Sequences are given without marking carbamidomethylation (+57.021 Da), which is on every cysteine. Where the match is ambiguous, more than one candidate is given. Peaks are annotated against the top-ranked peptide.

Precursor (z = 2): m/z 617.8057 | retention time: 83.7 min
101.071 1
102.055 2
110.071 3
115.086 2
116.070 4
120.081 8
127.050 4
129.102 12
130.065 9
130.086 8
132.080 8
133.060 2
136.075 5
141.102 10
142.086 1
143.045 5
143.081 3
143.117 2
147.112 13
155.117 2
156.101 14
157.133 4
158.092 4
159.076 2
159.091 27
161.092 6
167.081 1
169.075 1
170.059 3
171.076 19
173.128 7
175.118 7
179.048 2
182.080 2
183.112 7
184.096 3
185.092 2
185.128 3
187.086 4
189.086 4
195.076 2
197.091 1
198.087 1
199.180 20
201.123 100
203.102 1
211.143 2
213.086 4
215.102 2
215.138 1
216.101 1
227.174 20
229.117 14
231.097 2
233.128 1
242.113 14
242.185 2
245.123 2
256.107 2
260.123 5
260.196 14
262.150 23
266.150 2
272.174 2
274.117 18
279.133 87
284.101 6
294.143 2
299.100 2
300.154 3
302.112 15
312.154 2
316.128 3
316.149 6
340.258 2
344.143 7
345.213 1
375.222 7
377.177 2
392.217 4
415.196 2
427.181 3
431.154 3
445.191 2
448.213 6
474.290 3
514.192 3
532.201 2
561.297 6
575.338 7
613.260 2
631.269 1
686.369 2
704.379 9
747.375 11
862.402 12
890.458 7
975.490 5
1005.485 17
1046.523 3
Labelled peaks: y1 +R 175.118 | y2 +S 262.150 | y3 +D 377.177 | y4 +A 448.213 | y5 +L 561.297 | y6 +W 747.375 | y7 +D 862.402 | y8 +L 975.490 | y9 +A 1046.523 | b2 +TS 189.086 | b3 +A 260.123 | y1-NH3 158.092 | y2-NH3 245.123 | b2-H2O 171.076 | b3-H2O 242.113 | a2 161.092 | int ALD 300.154 | int LDW 415.196 | immonium W 159.091
Match: TSALDWLADSR
Certainty: 0.99
PTMs: none | Elemental formula: C53H83N15O19 | Calculated monoisotopic mass: 1233.5990 Da | Bonds covered: 9 of 10 | Observed mass: 1233.597 Da | Cleavage: one end was not made by the enzyme

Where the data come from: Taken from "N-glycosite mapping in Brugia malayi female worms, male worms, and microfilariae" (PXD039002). Species: Brugia malayi. Digestion of the proteins employed trypsin. The spectra come from Q Exactive, and fragmentation was by HCD.